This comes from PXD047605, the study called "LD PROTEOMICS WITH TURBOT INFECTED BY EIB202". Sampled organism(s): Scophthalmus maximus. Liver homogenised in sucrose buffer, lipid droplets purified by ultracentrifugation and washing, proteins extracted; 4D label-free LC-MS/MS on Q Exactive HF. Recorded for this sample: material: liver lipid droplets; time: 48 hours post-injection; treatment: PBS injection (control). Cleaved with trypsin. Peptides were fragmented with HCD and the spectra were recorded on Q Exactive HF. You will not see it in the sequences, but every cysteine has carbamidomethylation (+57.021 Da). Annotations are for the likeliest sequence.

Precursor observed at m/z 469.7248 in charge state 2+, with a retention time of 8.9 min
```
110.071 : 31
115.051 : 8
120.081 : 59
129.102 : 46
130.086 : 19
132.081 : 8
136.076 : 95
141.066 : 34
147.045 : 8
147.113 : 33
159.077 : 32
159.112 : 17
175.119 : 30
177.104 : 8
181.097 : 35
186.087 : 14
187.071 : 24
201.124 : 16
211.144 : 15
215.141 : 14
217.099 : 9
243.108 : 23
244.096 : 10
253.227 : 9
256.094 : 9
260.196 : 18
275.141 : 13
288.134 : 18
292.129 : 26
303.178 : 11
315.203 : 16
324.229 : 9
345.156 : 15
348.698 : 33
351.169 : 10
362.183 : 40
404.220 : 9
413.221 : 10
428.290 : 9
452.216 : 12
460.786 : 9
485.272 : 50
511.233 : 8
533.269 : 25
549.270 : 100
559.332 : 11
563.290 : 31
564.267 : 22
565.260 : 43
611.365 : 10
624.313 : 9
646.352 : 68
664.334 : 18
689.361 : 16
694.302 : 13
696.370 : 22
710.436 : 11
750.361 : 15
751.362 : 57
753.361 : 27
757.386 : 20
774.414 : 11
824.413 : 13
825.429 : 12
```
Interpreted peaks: 147.113 [y1 +K]; 351.169 [y3 +GM[Oxidation]]; 452.216 [y4 +T]; 549.270 [y5 +P]; 275.141 [y5 2+]; 753.361 [y7 +GF]; 115.051 [b2 +GG]; 186.087 [b3 +A]; 243.108 [b4 +G]; 129.102 [y1-H2O]; 130.086 [y1-NH3]; 485.272 [y5-CH4SO]; 689.361 [y7-CH4SO]; 120.081 [Imm-F]
Ranked matches:
- GGAGFPTGM[Oxidation]K, near certain
PTMs: oxidation on M9; Elemental formula: C40H63N11O13S; Calculated monoisotopic mass: 937.4328 Da; Precursor mass error: +2.4 ppm; Matched intensity: 29%; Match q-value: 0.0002; Measured neutral mass: 937.435 Da
Apparently also in the isolation window: IEHMLPAK, charge 2, m/z 469.76; its peaks: 315.203 [y3]; 428.290 [y4]; 511.233 [b4]; 624.313 [b5]; 825.429 [y7]